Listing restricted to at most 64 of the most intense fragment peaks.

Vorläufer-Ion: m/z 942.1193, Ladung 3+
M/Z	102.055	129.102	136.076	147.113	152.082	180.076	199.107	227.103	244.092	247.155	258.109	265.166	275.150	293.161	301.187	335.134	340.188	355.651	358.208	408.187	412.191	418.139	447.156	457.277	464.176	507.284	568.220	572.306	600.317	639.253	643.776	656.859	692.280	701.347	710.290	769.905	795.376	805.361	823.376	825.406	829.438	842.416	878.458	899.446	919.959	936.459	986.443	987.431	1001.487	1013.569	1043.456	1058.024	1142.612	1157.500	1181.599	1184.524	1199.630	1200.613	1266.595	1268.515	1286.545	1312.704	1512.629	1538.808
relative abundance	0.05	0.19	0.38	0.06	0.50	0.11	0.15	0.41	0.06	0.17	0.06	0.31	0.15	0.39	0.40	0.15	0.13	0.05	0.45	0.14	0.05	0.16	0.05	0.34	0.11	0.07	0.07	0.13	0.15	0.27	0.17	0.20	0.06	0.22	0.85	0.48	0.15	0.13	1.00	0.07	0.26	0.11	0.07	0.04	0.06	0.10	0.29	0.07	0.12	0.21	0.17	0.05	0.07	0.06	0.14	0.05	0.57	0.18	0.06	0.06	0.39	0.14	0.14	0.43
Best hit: [Acetyl]-HIDC[Carbamidomethyl]AAIYGNEPEIGEALKEDVGPGK
Estimated confidence: 70%
Alternative assignments: none in contention
Observed mass: 2823.336 Da
Labelled peaks:
mz,ion
147.113,y1
301.187,y3
358.208,y4
457.277,y5
572.306,y6
701.347,y7
829.438,y8
1013.569,y10
507.284,y10^2
1142.612,y11
1199.630,y12
600.317,y12^2
1312.704,y13
656.859,y13^2
1538.808,y15
769.905,y15^2
919.959,y18^2
1001.487,y19^2
1058.024,y20^2
1266.595,y24^2
180.076,b1
293.161,b2
408.187,b3
568.220,b4
639.253,b5
710.290,b6
355.651,b6^2
823.376,b7
412.191,b7^2
986.443,b8
1043.456,b9
1157.500,b10
1286.545,b11
643.776,b11^2
1512.629,b13
1184.524,b21^2
129.102,y1-H2O
1181.599,y12-H2O
275.150,b2-H2O
692.280,b6-H2O
805.361,b7-H2O
152.082,a1
265.166,a2
795.376,a7
199.107,EP-CO internal
227.103,EP internal
244.092,NE internal
258.109,GEA internal
335.134,YGN internal
340.188,PEI internal
418.139,DC[Carbamidomethyl]AA internal
464.176,YGNE internal
102.055,imm. E
136.076,imm. Y

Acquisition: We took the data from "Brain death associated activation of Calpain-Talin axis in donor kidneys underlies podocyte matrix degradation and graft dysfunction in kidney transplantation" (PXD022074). Taxonomy: Homo sapiens. Sample details: run type: fraction series; material: kidney cortex biopsy, pooled; fraction: gel slice 16. Proteins were digested with trypsin. Data acquired on Q Exactive HF.